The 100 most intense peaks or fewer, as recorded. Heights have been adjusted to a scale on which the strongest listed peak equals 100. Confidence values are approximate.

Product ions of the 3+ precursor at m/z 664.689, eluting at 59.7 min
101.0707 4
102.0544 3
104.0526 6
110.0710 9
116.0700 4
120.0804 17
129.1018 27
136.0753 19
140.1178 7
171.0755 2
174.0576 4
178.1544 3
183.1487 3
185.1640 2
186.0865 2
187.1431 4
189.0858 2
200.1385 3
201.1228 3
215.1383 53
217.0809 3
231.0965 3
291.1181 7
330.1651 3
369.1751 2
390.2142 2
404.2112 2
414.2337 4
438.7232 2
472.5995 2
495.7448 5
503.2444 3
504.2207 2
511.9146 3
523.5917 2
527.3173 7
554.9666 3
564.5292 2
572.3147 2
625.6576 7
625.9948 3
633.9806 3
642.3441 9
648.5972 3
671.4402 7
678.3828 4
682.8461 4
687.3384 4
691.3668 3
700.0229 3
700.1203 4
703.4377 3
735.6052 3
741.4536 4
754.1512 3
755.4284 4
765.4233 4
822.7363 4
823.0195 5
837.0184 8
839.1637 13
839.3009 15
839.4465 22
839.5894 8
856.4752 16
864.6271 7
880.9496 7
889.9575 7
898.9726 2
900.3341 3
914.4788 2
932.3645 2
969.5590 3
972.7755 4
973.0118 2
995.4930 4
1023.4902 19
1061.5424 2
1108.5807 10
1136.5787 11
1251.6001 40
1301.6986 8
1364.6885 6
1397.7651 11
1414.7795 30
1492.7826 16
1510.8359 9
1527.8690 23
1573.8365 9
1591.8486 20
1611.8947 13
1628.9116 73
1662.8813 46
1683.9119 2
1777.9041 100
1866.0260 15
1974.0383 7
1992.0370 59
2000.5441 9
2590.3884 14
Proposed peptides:
1) DLRKMYSEIDIKVADPV 99%
Molecular formula: C88H146N22O28S; Theoretical neutral mass: 1991.0398 Da; Matched intensity: 50%; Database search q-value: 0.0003; Species: Bos taurus; Measured neutral mass: 1991.045 Da; Residues whose order the peaks leave open: D1-Y6, S7-E8, P16-V17
Explained peaks: 102.0544 E immonium, 104.0526 M immonium, 136.0753 Y immonium, 189.0858 int SE-28, 201.1228 a_2, 215.1383 y_2, 217.0809 int SE, 330.1651 y_3, 404.2112 b_6(2+), 414.2337 int KVAD, 438.7232 b_7-18(2+), 503.2444 b_8-18(2+), 682.8461 b_11(2+), 741.4536 y_7, 839.4465 y_8-17, 856.4752 y_8, 880.9496 b_15-17(2+), 969.5590 y_9, 995.4930 a_8, 1023.4902 b_8, 1108.5807 a_9, 1136.5787 b_9, 1251.6001 b_10, 1364.6885 b_11, 1492.7826 b_12, 1573.8365 b_13-18, 1591.8486 b_13, 1662.8813 b_14, 1777.9041 b_15, 1992.0370 p

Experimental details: In terms of species, the sample is from Bos taurus. Immunopeptidomics of Theileria parva-infected bovine lymphocyte cell lines with defined BoLA genotypes, to identify parasite peptides presented by BoLA-I and BoLA-DR as candidate T-cell antigens. These runs hold BoLA-DR (ILA-21) eluted peptides from individual cell lines, split into pooled odd and even HPLC fractions. Was there a digestion step? No, the peptides were measured without protease treatment.